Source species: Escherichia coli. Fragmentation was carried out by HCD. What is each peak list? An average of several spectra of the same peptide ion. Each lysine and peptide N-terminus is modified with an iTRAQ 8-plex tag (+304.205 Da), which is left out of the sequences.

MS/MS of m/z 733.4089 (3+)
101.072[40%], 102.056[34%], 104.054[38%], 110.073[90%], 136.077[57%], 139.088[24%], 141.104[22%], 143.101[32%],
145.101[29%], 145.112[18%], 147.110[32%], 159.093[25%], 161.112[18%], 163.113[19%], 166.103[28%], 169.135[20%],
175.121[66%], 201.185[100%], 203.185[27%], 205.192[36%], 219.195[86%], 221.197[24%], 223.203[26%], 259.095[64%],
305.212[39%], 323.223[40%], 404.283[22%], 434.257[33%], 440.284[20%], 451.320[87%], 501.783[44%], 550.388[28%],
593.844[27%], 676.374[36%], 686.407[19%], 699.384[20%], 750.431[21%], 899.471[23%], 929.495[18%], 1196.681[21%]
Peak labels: 102.056 [immonium E], 136.077 [immonium Y], 175.121 [y1], 305.212 [cleaved tag], 404.283 [b1], 501.783 [b6++], 593.844 [b8++], 699.384 [y5], 750.431 [b11++], 899.471 [y7], 1196.681 [y10]
Assignment: VTRPEDLALAEFYLTR (fairly high, 90%)
Modified residues: only the fixed ones
Monoisotopic mass: 2197.2050 Da
Bond coverage: 6 of 15
Source protein: 2-C-methyl-D-erythritol 4-phosphate cytidylyltransferase (ispD, Q46893)
Location: 214-229
Species: Escherichia coli